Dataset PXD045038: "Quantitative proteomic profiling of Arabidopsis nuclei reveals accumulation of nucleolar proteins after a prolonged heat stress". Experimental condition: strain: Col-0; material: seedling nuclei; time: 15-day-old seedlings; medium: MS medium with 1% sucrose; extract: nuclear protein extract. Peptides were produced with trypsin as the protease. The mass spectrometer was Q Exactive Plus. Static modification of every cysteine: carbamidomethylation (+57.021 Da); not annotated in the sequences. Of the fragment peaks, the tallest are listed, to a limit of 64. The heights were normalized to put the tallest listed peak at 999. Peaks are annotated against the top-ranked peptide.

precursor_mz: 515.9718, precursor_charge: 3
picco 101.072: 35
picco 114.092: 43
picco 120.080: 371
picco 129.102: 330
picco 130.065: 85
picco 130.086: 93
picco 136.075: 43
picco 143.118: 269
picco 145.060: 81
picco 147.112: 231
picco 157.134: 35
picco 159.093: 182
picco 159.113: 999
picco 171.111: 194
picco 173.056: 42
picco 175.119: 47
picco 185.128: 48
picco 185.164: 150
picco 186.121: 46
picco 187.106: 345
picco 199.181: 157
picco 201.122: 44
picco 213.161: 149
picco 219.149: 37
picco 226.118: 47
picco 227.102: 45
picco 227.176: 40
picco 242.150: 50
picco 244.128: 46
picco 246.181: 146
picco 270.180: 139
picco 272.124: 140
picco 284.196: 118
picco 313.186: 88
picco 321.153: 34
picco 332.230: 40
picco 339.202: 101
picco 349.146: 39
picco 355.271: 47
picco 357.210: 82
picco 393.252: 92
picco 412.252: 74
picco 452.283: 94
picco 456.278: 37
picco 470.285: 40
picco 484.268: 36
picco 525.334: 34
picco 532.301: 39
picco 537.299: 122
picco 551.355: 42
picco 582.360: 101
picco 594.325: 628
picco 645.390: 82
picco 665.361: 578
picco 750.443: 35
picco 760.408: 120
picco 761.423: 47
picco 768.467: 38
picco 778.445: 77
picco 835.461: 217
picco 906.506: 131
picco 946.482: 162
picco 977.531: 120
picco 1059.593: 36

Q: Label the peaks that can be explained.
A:
147.112,y1
246.181,y2
393.252,y3
537.299,y5
594.325,y6
665.361,y7
778.445,y8
835.461,y9
906.506,y10
977.531,y11
187.106,b2
357.210,b4
768.467,b9
129.102,y1-H2O
130.086,y1-NH3
761.423,y8-NH3
1059.593,y12-NH3
339.202,b4-H2O
452.283,b5-H2O
551.355,b6-H2O
750.443,b9-H2O
159.113,a2
143.118,internal-IG-CO
145.060,internal-GS
157.134,internal-LA-CO
171.111,internal-IG
185.128,internal-LA
185.164,internal-VI-CO
213.161,internal-VI
242.150,internal-VAA
270.180,internal-VIG
284.196,internal-IGL
313.186,internal-AAGL
120.080,imm F

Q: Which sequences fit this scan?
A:
- SVIGLVAAGLAGGSFVK | confident, 98%